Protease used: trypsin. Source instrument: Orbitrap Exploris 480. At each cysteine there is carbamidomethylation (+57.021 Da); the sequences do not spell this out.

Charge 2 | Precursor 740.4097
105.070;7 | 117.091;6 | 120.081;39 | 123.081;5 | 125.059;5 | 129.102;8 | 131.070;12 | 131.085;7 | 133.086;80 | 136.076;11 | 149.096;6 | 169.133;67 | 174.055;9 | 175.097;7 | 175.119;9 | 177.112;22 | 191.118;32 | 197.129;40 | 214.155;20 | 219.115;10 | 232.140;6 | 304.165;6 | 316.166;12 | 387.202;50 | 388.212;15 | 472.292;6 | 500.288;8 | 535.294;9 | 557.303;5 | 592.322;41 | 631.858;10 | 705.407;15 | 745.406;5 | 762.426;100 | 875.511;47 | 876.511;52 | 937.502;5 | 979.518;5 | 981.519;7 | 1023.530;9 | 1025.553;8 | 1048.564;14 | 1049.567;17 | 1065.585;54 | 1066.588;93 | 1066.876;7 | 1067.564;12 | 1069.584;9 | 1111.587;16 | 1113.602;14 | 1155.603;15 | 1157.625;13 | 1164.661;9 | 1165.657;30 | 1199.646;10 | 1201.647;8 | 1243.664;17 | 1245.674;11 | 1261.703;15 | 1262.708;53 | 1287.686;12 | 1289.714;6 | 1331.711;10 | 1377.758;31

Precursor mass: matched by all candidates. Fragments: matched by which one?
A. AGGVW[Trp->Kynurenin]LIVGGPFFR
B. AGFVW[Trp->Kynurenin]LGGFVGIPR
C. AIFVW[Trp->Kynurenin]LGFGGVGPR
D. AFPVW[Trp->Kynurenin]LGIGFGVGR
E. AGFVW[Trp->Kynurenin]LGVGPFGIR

Answer D: AFPVW[Trp->Kynurenin]LGIGFGVGR.

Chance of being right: 90%
Marked peaks: 762.43 is y8, 1065.59 is y10, 876.51 is y9+i, 387.20 is int. PVW[Trp->Kynurenin], 875.51 is y9, 592.32 is y6, 120.08 is imm. F, 191.12 is a2, 1049.57 is y10-NH3+i, 705.41 is y7, 1261.70 is y12, 1048.56 is y10-NH3, 1287.69 is b13-H2O, 316.17 is b3, 219.12 is b2, 535.29 is y5, 175.12 is y1, 1164.66 is y11, 500.29 is int. PVW[Trp->Kynurenin]L, 232.14 is y2, 304.17 is int. FGV, 745.41 is y8-NH3